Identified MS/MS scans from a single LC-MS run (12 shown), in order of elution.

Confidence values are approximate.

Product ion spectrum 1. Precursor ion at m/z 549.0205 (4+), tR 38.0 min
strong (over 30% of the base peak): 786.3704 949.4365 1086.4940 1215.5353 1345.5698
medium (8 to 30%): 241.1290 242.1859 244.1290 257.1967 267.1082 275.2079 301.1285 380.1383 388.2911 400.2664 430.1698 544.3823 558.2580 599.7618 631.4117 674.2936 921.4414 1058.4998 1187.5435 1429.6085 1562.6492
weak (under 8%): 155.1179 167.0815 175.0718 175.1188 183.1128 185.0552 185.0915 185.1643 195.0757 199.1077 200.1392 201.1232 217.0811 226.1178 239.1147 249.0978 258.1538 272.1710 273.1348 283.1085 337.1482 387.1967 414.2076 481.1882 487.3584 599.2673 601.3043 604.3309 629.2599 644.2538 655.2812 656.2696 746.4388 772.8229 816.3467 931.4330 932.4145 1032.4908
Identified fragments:
- 217.0811: internal-TD
- 226.1178: internal-SGV-H2O
- 239.1147: internal-HE-CO
- 241.1290: b2-NH3
- 242.1859: internal-IK
- 244.1290: internal-SGV
- 249.0978: internal-HE-H2O
- 257.1967: y2-H2O
- 258.1538: b2
- 267.1082: internal-HE
- 273.1348: internal-YH-CO
- 275.2079: y2
- 301.1285: internal-YH
- 337.1482: b6++
- 387.1967: b3
- 388.2911: y3
- 430.1698: internal-YHE
- 487.3584: y4
- 544.3823: y5
- 558.2580: b5
- 599.2673: b10-H2O++
- 599.7618: b10-NH3++
- 631.4117: y6
- 655.2812: b6-H2O
- 656.2696: b6-NH3
- 746.4388: y7
- 772.8229: b13-H2O++
- 786.3704: b7
- 816.3467: b14-H2O++
- 921.4414: a8
- 931.4330: b8-H2O
- 932.4145: b8-NH3
- 949.4365: b8
- 1058.4998: a9
- 1086.4940: b9
- 1187.5435: a10
- 1215.5353: b10
- 1429.6085: b12-H2O
- 1562.6492: b13
Proposed sequence: TREGNDLYHEMTDSGVIKK
Estimated confidence: confident, 99%
Bonds covered: 14 of 18
Species: Priestia megaterium
Order taken from the database: T1-R2, G4-N5, M11-T12

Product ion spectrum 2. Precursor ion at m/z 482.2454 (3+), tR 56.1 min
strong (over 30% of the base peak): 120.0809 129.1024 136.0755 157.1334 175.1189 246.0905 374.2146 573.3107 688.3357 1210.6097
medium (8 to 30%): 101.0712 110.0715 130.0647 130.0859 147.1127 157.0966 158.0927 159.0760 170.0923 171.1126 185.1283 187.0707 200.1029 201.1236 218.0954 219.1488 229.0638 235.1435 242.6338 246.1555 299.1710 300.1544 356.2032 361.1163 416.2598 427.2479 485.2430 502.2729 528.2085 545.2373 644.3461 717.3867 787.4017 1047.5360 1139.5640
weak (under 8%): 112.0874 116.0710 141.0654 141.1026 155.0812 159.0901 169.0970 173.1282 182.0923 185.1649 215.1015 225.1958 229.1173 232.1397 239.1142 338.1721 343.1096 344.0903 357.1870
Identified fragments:
- 101.0712: imm Q
- 112.0874: imm R-NH3
- 157.1334: a2
- 158.0927: y1-NH3
- 175.1189: y1
- 185.1283: b2
- 246.1555: y2
- 299.1710: b3
- 356.2032: y3-H2O
- 357.1870: y3-NH3
- 361.1163: internal-NMD
- 374.2146: y3
- 485.2430: y4-NH3
- 502.2729: y4
- 528.2085: b5-NH3
- 545.2373: b5
- 573.3107: y5
- 688.3357: y6
- 787.4017: y7
Proposed sequence: AINMDLVDAQQAR
Estimated confidence: confident, 99%
Bonds covered: 10 of 12
Species: Priestia megaterium
Order taken from the database: A1-I2, M4-D5

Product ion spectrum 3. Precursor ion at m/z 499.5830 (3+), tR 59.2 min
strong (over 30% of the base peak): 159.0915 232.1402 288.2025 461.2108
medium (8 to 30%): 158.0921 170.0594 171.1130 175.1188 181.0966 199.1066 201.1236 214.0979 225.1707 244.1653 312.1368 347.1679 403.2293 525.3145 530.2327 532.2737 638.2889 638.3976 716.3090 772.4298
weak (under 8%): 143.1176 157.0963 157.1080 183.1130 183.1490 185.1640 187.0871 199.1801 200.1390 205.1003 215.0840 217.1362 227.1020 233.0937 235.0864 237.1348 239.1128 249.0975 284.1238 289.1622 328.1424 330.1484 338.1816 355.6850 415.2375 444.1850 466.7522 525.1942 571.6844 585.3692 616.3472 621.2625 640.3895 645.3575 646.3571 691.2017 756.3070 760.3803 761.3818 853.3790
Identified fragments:
- 157.1080: y1-H2O
- 158.0921: y1-NH3
- 175.1188: y1
- 288.2025: y2
- 403.2293: y3
- 532.2737: y4
- 621.2625: b6-NH3
- 638.2889: b6
- 645.3575: y5
- 760.3803: y6
Proposed sequence: SNEHGLVDLEDLR
Estimated confidence: confident, 99%
Bonds covered: 7 of 12
Species: Priestia megaterium
Order taken from the database: S1-L6

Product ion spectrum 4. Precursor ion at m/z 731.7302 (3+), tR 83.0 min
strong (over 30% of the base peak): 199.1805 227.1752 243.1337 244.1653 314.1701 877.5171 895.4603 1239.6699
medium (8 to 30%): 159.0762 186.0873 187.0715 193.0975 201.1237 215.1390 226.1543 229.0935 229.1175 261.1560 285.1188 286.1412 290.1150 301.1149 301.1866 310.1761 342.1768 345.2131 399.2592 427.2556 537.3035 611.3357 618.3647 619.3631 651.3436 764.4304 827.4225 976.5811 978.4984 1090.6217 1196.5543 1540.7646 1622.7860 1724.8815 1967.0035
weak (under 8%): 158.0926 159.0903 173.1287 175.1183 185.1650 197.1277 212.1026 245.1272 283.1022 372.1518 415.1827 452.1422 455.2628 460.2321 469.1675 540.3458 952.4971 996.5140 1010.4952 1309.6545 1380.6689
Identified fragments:
- 199.1805: a2
- 226.1543: y2-H2O
- 227.1752: b2
- 244.1653: y2
- 314.1701: internal-LEA
- 345.2131: y3
- 415.1827: internal-IGED
- 427.2556: internal-ILEA
- 611.3357: y11-H2O++
- 827.4225: y15++
- 1239.6699: y11
- 1540.7646: y14
- 1724.8815: y16
- 1967.0035: y18
Proposed sequence: LILEAIGEDPNREGLLDTPK
Estimated confidence: fairly confident, 90%
Bonds covered: 7 of 19
Species: Priestia megaterium
Order taken from the database: L3-E4, G7-D9, P10-D17, P19-K20
Likely interfering peptide: DANANVLLNNLYK, 2+, precursor 731.39. Ions: b2 187.0715, b3 301.1149, y2 310.1761, b4 372.1518, y4 537.3035, y5 651.3436, y6 764.4304, y7 877.5171, y8 976.5811, y9 1090.6217

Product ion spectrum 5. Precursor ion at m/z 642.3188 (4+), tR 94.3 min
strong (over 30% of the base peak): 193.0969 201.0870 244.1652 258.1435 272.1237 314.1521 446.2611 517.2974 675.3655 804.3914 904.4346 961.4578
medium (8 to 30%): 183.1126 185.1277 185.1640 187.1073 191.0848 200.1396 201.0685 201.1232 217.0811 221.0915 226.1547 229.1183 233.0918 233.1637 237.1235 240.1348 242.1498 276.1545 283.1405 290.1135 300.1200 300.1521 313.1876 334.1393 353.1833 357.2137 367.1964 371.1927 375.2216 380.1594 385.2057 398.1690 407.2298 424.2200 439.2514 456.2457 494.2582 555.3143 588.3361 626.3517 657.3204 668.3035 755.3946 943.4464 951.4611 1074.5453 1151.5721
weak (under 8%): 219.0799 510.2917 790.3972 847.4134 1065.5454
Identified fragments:
- 242.1498: b3
- 258.1435: y2-H2O
- 272.1237: internal-AEA
- 276.1545: y2
- 313.1876: internal-AAAV
- 353.1833: b4-H2O
- 357.2137: y3-H2O
- 371.1927: b4
- 375.2216: y3
- 385.2057: internal-AEAL
- 424.2200: b5-H2O
- 446.2611: y4
- 517.2974: y5
- 555.3143: b6
- 588.3361: y6
- 626.3517: b7
- 675.3655: y7
- 755.3946: b8
- 790.3972: y8
- 847.4134: y9
- 904.4346: y10
- 943.4464: y11-H2O
- 961.4578: y11
- 1074.5453: y12
Proposed sequence: AVAEALAEATDTYSVIGGGDSAAAVEK
Estimated confidence: confident, 99%
Bonds covered: 16 of 26
Species: Priestia megaterium
Order taken from the database: A1-A3, A5-L6, A9-V15, E26-K27
Likely interfering peptide: MSLFFYSYPK, 2+, precursor 641.81. Ions: b2 219.0799, y2 244.1652, y3 407.2298, y4 494.2582, y5 657.3204, y6 804.3914, y7 951.4611, y9 1151.5721

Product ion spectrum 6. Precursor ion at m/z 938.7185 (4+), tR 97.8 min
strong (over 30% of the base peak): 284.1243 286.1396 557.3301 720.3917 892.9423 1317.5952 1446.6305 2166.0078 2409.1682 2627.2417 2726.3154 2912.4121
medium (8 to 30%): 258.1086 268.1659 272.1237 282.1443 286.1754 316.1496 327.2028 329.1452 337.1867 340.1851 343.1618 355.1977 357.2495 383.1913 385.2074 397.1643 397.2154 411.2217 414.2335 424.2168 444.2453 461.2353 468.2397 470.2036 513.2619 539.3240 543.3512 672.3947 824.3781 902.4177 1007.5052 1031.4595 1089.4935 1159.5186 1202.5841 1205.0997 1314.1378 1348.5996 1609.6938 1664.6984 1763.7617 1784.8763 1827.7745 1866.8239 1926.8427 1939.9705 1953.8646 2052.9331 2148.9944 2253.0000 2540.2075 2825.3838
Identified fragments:
- 258.1086: internal-AEG
- 268.1659: internal-VSV-H2O
- 272.1237: internal-AAE
- 286.1396: internal-GID
- 286.1754: internal-VSV
- 316.1496: internal-ESV
- 327.2028: b4
- 329.1452: internal-AAEG
- 357.2495: y3
- 385.2074: internal-LAAE
- 444.2453: internal-KESV
- 470.2036: internal-PAWD
- 513.2619: b6
- 543.3512: y5
- 672.3947: y6
- 1202.5841: b33+++
- 1205.0997: y20++
- 1314.1378: y22++
- 1939.9705: y16
- 2409.1682: y20
- 2540.2075: y21
- 2627.2417: y22
- 2726.3154: y23
- 2825.3838: y24
- 2912.4121: y25
Proposed sequence: ALAAEGIDVSVVSMPAWDRFEEQSAEYKESVIPK
Estimated confidence: fairly confident, 90%
Bonds covered: 13 of 33
Species: Priestia megaterium
Order taken from the database: A1-A4, E5-G6, I7-V9, P15-D18, R19-K28, S30-V31, I32-P33

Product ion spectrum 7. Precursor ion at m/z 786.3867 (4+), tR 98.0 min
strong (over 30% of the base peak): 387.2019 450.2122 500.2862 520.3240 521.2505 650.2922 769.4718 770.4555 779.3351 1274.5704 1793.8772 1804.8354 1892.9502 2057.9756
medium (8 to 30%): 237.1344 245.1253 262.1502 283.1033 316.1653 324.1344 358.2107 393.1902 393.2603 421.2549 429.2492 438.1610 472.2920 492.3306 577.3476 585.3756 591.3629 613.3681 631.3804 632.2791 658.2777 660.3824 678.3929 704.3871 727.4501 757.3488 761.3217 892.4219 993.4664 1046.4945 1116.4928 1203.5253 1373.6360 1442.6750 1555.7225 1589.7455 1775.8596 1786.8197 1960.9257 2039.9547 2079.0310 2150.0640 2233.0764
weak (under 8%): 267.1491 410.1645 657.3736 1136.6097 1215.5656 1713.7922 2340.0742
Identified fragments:
- 237.1344: internal-HV
- 245.1253: y2-NH3
- 262.1502: y2
- 393.1902: y3
- 393.2603: a4
- 421.2549: b4
- 450.2122: y4
- 492.3306: a5
- 520.3240: b5
- 521.2505: y5
- 591.3629: b6
- 632.2791: y6-H2O
- 650.2922: y6
- 660.3824: b7-H2O
- 678.3929: b7
- 761.3217: y7-H2O
- 779.3351: y7
- 892.4219: y8
- 993.4664: y9
- 1046.4945: y10-H2O
- 1136.6097: b11
- 1775.8596: b17-H2O
- 1793.8772: b17
- 1892.9502: b18
- 2079.0310: b19
- 2150.0640: b20
Proposed sequence: LGIHVASPVFDGAREEDVWATIEEAGMSR
Estimated confidence: confident, 99%
Bonds covered: 16 of 28
Species: Priestia megaterium
Order taken from the database: L1-H4, P8-D11, G12-D17, S28-R29

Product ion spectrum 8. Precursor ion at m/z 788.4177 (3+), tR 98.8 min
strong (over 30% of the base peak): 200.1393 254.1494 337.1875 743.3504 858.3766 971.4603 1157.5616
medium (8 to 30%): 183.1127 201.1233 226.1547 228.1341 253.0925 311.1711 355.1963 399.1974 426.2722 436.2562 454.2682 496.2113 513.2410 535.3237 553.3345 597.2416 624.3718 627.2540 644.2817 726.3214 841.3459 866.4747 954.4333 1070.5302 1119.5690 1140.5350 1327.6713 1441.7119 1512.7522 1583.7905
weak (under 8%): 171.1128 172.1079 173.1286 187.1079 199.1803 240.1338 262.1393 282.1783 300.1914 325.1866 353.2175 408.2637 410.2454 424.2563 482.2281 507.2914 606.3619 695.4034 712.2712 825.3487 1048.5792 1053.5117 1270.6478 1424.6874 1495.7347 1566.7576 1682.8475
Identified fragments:
- 171.1128: internal-VA
- 173.1286: internal-VT-CO
- 183.1127: internal-VT-H2O
- 187.1079: internal-SV
- 200.1393: a2
- 201.1233: internal-VT
- 228.1341: b2
- 253.0925: internal-HD
- 254.1494: internal-PGV
- 262.1393: y2
- 300.1914: internal-VTV
- 325.1866: b3
- 355.1963: internal-PGVT
- 399.1974: y3
- 454.2682: internal-PGVTV
- 496.2113: y4-NH3
- 513.2410: y4
- 553.3345: internal-PGVTVV
- 627.2540: y5-NH3
- 644.2817: y5
- 726.3214: y6-NH3
- 743.3504: y6
- 841.3459: y7-NH3
- 858.3766: y7
- 954.4333: y8-NH3
- 971.4603: y8
- 1053.5117: y9-NH3
- 1070.5302: y9
- 1140.5350: y10-NH3
- 1157.5616: y10
- 1270.6478: y11
- 1327.6713: y12
- 1424.6874: y13-NH3
- 1441.7119: y13
- 1512.7522: y14
- 1566.7576: y15-NH3
- 1583.7905: y15
- 1682.8475: y16
Proposed sequence: NIPGVTVVAANGLSVLDVMNHDK
Estimated confidence: confident, 99%
Bonds covered: 17 of 22
Species: Priestia megaterium
Order taken from the database: N1-I2, G4-V7, D22-K23

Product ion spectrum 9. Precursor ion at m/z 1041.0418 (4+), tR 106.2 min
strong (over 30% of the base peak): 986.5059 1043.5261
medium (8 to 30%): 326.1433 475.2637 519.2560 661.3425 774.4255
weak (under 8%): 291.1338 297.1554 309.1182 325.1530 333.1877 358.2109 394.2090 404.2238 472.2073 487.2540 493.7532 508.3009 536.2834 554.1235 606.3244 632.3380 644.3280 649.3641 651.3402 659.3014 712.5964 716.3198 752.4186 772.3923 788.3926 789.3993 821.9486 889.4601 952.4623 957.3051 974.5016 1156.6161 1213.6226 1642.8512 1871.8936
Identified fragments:
- 326.1433: internal-PNN
- 333.1877: y3
- 358.2109: internal-IPF
- 404.2238: y4
- 475.2637: y5
- 487.2540: internal-PFIE
- 493.7532: y9++
- 536.2834: internal-PNNPI
- 649.3641: internal-PNNPII
- 659.3014: internal-PFIEGD
- 661.3425: y6
- 774.4255: y7
- 788.3926: b7
- 889.4601: y8
- 974.5016: b9
- 986.5059: y9
- 1043.5261: y10
- 1156.6161: y11
- 1213.6226: y12
- 1871.8936: y18
Proposed sequence: MTKGEQISVANGVLNVPNNPIIPFIEGDGIGPDIWAAASR
Estimated confidence: fairly confident, 90%
Bonds covered: 13 of 39
Species: Priestia megaterium
Order taken from the database: M1-I7, S8-V9, A10-I22, P23-D28, A38-R40

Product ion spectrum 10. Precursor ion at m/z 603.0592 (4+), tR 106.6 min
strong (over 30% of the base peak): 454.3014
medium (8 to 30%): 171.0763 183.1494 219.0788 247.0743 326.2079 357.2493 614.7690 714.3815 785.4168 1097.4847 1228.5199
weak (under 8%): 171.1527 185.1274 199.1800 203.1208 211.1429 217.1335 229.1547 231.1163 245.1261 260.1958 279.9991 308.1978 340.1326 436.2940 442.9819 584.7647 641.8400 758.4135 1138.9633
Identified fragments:
- 183.1494: internal-PI-CO
- 185.1274: internal-AL
- 203.1208: internal-MV-CO
- 211.1429: internal-PI
- 219.0788: a2
- 231.1163: internal-MV
- 247.0743: b2
- 260.1958: y2
- 308.1978: internal-PPI
- 357.2493: y3
- 436.2940: y4-H2O
- 454.3014: y4
- 614.7690: b10++
- 714.3815: y6
- 785.4168: y7
- 1097.4847: b9
- 1228.5199: b10
Proposed sequence: DMVQNHMLQMVALLAMEPPIK
Estimated confidence: fairly confident, 90%
Bonds covered: 8 of 20
Order taken from the database: D1-M2, V3-Q9, V11-L14, M16-E17, I20-K21

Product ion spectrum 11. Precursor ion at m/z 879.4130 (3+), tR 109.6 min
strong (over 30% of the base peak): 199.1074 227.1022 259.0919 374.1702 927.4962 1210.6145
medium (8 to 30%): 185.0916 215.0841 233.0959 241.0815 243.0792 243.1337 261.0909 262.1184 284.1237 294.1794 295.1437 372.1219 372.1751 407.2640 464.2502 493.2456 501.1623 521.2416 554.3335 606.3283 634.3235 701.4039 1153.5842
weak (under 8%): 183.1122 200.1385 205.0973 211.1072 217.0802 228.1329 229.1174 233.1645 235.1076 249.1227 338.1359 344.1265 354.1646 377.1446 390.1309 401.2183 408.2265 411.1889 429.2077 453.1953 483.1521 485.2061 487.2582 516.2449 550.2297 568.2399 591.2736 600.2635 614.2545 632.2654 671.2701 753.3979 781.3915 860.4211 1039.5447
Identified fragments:
- 233.0959: a2
- 243.0792: b2-H2O
- 261.0909: b2
- 284.1237: internal-GPE
- 294.1794: y2
- 354.1646: internal-EEL-H2O
- 372.1219: b3-H2O
- 372.1751: internal-EEL
- 374.1702: internal-PEF
- 377.1446: internal-DFN
- 390.1309: b3
- 407.2640: y3
- 408.2265: internal-FFL
- 453.1953: internal-PEPE
- 464.2502: y7++
- 501.1623: b4-H2O
- 521.2416: internal-PEFF
- 554.3335: y4
- 600.2635: internal-PEPEF
- 614.2545: b5-H2O
- 632.2654: b5
- 634.3235: internal-PEFFL
- 671.2701: b6-H2O
- 701.4039: y5
- 781.3915: internal-PEFFLF
- 927.4962: y7
- 1153.5842: y9
- 1210.6145: y10
Proposed sequence: EMEELGFTDFNLGPEPEFFLFK
Estimated confidence: fairly confident, 90%
Bonds covered: 10 of 21
Species: Priestia megaterium
Order taken from the database: E1-M2, E4-L5, G6-L12, P14-E15, P16-E17, F21-K22

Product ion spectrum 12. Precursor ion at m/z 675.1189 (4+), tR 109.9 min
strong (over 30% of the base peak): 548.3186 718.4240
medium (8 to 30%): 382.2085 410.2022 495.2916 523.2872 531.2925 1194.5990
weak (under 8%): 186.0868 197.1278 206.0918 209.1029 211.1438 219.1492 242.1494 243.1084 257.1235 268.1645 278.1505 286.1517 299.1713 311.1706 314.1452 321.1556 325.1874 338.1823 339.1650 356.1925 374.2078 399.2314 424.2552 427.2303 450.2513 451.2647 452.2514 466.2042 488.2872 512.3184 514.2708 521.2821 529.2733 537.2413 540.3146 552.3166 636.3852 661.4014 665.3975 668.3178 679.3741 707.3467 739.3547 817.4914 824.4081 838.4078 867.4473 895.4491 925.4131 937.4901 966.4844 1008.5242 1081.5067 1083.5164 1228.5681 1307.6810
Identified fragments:
- 186.0868: internal-AN
- 209.1029: internal-AH
- 211.1438: internal-LP
- 242.1494: b3
- 243.1084: internal-GAN
- 257.1235: internal-ANA
- 268.1645: internal-GLP
- 299.1713: internal-NAI
- 314.1452: internal-GANA
- 321.1556: y2-NH3
- 338.1823: y2
- 339.1650: b4-NH3
- 356.1925: b4
- 374.2078: internal-PLY
- 399.2314: a5
- 410.2022: b5-NH3
- 427.2303: b5
- 451.2647: y3
- 512.3184: a6
- 523.2872: b6-NH3
- 531.2925: y4-NH3
- 540.3146: b6
- 548.3186: y4
- 661.4014: y5
- 718.4240: y6
- 817.4914: y7
- 867.4473: b19++
Proposed sequence: LGANAILGVSMAVAHAAADFVGLPLYR
Estimated confidence: fairly confident, 90%
Bonds covered: 11 of 26
Species: Priestia megaterium
Order taken from the database: L1-A3, L7-D19, Y26-R27

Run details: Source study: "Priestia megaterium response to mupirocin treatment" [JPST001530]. Species sampled: Priestia megaterium NBRC 15308 = ATCC 14581. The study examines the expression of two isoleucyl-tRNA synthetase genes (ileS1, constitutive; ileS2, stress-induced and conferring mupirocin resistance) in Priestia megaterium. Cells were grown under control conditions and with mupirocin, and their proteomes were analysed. Conditions of this sample: strain: NBRC 15308 (ATCC 14581). The enzyme used for digestion was trypsin. The instrument used was Q Exactive.